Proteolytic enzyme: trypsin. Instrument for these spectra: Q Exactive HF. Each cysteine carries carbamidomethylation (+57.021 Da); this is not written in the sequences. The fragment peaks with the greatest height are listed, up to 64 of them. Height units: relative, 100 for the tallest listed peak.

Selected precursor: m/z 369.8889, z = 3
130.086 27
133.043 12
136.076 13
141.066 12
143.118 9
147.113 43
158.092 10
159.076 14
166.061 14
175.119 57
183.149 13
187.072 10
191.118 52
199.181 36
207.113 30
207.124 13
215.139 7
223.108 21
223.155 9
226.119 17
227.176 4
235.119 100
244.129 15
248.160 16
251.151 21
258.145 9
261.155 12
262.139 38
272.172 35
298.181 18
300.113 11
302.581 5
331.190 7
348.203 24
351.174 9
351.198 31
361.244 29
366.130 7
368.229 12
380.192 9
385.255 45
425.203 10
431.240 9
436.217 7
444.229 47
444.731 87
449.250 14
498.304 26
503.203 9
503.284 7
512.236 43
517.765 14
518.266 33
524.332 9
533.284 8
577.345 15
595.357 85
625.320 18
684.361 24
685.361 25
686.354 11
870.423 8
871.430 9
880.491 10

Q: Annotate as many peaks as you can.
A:
y1 147.113
y2 248.160
y3 361.244
y4 498.304
y5 595.357
y5^2 298.181
y8 880.491
y1-17 130.086
y5-18 577.345

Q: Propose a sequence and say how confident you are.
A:
#1 VKDGIPHLTK | secure, 99%